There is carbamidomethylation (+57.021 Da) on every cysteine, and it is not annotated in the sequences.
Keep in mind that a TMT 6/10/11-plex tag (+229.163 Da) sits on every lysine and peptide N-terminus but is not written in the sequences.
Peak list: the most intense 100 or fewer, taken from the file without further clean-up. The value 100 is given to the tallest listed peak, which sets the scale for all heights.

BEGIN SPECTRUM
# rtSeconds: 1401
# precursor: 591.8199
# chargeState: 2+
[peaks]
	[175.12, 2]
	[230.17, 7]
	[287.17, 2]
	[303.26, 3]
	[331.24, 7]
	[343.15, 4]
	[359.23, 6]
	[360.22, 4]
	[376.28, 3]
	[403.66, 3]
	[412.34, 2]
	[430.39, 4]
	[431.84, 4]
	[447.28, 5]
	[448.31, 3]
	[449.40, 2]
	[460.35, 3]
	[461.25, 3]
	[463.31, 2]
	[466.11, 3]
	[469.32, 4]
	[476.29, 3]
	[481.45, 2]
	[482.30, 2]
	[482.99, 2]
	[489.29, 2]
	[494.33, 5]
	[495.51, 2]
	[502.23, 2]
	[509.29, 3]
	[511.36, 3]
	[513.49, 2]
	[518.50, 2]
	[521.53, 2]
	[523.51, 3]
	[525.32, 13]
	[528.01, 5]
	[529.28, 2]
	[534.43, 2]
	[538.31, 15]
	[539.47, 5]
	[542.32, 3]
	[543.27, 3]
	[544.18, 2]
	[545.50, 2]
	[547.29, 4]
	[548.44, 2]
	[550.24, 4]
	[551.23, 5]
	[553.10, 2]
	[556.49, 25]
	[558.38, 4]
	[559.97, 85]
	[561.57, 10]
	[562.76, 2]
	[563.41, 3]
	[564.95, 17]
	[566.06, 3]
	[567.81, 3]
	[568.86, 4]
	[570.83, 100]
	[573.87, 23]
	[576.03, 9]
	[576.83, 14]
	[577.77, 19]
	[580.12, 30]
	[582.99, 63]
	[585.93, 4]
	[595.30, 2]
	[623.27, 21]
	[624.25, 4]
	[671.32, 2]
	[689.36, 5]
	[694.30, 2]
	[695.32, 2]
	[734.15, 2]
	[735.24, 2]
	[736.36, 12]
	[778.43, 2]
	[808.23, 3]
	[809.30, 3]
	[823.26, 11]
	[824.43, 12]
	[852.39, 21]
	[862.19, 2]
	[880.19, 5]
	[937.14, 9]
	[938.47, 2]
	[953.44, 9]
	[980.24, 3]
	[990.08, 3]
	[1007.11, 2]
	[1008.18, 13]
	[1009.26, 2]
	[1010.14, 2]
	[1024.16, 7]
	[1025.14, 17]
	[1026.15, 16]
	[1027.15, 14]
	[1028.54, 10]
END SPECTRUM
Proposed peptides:
* TYELSGGAR: 0.99
Chemical formula: C48[13C]4H84N13[15N]O17
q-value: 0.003
From protein: Dynamin-1 (DNM1, Q05193)
Taxon: Homo sapiens
Neutral mass: 1181.625 Da
Order not fixed by the main ion series: Y2-E3
Peak labels:
- y1, 175.12
- y6, 559.97
- y8, 852.39
- b3, 623.27
- b4, 736.36
- b5, 823.26
- b6, 880.19
- b7, 937.14
- b8, 1008.18
- a2, 466.11
- precursor-H2O++, 582.99
- b3 M+1, 624.25
- b8 M+1, 1009.26

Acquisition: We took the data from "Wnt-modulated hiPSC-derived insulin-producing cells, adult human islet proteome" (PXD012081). Organism: Homo sapiens. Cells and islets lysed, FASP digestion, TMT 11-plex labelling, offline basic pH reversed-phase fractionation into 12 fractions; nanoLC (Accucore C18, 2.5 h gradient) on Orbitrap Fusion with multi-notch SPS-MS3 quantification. Sample conditions: run type: fraction series; material: hiPSC-derived pancreatic endocrine cells and adult pancreatic islets (mixed in TMT pool); extract: basic pH reversed-phase peptide fraction. Proteolysis was carried out with trypsin. For these measurements the instrument was Orbitrap Fusion and fragmentation was done by CID. Fragment m/z values are accurate only to about 0.5.